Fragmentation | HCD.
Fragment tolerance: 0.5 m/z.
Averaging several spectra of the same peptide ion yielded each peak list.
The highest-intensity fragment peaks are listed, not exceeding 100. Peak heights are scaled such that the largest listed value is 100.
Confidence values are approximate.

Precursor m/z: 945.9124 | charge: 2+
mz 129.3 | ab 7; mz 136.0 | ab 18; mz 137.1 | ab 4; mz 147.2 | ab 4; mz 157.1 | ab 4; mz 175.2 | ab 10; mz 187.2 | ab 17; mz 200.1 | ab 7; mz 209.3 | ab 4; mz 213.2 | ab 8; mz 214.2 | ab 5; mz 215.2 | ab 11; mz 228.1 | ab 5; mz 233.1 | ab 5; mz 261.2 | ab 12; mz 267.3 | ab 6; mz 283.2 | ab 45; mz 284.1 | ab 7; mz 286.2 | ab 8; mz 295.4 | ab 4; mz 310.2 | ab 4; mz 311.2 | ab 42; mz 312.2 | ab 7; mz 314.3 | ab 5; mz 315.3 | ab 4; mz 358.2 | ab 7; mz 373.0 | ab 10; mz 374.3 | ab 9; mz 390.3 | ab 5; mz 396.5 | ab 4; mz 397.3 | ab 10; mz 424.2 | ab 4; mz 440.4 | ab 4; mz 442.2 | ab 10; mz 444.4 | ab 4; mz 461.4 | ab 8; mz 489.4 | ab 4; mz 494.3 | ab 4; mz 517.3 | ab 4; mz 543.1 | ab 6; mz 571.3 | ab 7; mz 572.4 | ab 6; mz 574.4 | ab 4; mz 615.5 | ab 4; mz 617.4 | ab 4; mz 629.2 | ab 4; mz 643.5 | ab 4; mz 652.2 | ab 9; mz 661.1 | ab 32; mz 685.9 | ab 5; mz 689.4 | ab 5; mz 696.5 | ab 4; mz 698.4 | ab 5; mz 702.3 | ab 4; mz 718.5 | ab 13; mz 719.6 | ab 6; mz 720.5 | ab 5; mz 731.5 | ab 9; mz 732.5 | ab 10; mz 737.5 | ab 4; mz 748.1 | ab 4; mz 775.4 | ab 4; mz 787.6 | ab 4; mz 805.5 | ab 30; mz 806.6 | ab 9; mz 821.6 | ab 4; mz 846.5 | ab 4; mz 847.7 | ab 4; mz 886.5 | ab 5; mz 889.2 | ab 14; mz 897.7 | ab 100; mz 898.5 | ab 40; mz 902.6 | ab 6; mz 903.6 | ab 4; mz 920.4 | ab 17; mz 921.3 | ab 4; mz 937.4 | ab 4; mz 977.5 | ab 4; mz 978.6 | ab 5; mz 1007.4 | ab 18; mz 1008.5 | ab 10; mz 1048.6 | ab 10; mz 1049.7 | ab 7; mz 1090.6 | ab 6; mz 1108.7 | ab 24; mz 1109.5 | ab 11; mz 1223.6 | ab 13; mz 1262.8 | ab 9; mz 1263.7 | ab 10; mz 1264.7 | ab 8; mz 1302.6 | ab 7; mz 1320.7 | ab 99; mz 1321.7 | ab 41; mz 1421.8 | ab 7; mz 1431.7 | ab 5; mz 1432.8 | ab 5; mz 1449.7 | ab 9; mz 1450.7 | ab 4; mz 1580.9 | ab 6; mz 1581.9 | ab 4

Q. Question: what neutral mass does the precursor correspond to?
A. Applying (m/z − 1.00728) × 2 yields 1889.810 Da.

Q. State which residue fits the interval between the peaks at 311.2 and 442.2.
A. For a gap of 131.0, the match is methionine (M), with residue mass 131.0.

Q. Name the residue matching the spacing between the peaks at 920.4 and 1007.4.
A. Gap of 87.0 observed, consistent with residue mass 87.0 for serine (S).

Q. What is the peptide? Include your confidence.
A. FYMEPDTSDSGSLASGAR [99%]

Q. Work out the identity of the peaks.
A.
  1320.7 y14
  283.2 a2
  311.2 b2
  1321.7 y14 isotope
  661.1 y14(2+)
  805.5 y9
  1108.7 y12
  1007.4 y11
  136.0 imm(Y)
  920.4 y10
  718.5 y8
  1223.6 y13
  1109.5 y12 isotope
  442.2 b3
  1008.5 y11 isotope
  175.2 y1
  806.6 y9 isotope
  1449.7 y15
  461.4 y5
  286.2 y3-17
  1302.6 y14-18
  571.3 b4
  1090.6 y12-18
  902.6 y10-18
  719.6 y8 isotope
  1580.9 y16
  1431.7 y15-18
  390.3 y4
  424.2 b3-18
  921.3 y10 isotope
  1450.7 y15 isotope
  643.5 y7-18
  574.4 y6
  1581.9 y16 isotope
  444.4 y5-17

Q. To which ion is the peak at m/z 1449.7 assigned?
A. The ion y15 accounts for m/z 1449.7: the last 15 residues (EPDTSDSGSLASGAR), charge 1+.